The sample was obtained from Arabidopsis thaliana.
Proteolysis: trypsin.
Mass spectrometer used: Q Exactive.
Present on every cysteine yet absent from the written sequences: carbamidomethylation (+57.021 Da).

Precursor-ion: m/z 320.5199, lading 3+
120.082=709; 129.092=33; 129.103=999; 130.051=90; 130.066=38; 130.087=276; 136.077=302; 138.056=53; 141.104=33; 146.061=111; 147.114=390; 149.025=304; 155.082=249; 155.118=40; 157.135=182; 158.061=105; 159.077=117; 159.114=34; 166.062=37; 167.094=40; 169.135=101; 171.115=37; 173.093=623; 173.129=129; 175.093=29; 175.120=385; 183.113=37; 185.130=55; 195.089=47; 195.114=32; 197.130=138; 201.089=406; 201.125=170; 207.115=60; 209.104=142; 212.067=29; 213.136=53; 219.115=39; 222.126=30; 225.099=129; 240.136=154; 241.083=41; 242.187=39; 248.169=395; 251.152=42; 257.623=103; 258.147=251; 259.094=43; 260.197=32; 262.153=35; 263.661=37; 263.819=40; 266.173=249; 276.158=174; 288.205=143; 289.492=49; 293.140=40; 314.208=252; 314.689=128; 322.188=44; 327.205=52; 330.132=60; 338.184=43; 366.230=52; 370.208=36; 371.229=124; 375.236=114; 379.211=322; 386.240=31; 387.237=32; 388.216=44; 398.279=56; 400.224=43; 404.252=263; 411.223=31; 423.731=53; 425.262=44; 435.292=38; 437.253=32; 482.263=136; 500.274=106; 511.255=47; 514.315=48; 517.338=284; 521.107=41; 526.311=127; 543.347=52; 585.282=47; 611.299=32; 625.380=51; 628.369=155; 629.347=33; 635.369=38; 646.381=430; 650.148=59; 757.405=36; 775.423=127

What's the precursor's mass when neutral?
Applying (m/z − 1.00728) × 3 yields 958.538 Da.

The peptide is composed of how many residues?
8 amino acid residues.

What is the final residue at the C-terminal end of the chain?
Lysine (K)

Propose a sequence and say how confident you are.
LAEELKEK
Confidence in the match: firm, 99%

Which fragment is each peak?
129.10	y1-H2O
130.09	y1-NH3
147.11	y1
157.14	a2
185.13	b2
258.15	y2-H2O
276.16	y2
314.69	y5-H2O^2+
330.13	internal AEE
371.23	internal ELK
379.21	y6-H2O^2+
386.24	y3-H2O
388.22	y6^2+
404.25	y3
423.73	y7^2+
500.27	internal EELK
517.34	y4
628.37	y5-H2O
629.35	y5-NH3
646.38	y5
757.41	y6-H2O
775.42	y6